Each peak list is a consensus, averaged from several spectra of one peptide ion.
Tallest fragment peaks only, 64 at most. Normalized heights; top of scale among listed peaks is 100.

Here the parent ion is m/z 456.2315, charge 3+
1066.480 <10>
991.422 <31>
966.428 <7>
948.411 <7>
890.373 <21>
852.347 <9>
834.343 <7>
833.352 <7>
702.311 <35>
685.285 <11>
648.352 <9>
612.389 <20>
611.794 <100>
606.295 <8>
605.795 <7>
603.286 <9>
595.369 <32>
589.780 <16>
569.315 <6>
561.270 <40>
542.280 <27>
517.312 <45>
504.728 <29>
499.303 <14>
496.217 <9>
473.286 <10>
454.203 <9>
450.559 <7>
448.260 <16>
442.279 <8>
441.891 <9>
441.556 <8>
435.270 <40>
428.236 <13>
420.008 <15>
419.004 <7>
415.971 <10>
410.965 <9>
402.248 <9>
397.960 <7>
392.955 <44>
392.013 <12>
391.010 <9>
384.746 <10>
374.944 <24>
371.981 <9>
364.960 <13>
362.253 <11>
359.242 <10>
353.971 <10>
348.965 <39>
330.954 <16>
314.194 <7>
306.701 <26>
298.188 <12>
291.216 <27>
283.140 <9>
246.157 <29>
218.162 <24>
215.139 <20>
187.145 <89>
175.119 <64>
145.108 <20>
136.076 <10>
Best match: (itraq4)-TITGMC(cam)NNRR 99%
Mods: an iTRAQ 4-plex tag on the N-terminus and carbamidomethylation on C6; Chemical formula: C50[13C]3H95N20[15N]O17S2; Theoretical neutral mass: 1365.6727 Da; Backbone bonds with an ion: 6 of 9
Annotation: y1 = 175.119, b4 = 517.312, y9²⁺ = 561.270, y5-NH3 = 702.311, y8-NH3 = 991.422, y8²⁺ = 504.728, b1 = 246.157, y4-NH3 = 542.280, a1 = 218.162, y7-NH3 = 890.373, tag ion = 145.108, b4-H2O = 499.303, y3-NH3 = 428.236, b2 = 359.242, y7²⁺ = 454.203, b5 = 648.352, y8-NH3²⁺ = 496.217, b3-H2O = 442.279, prec-NH3³⁺ = 450.559, y6-NH3 = 833.352, y6-NH3 13C = 834.343, y2-NH3 = 314.194

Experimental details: Biological source: Plasmodium falciparum. Fragmentation = HCD.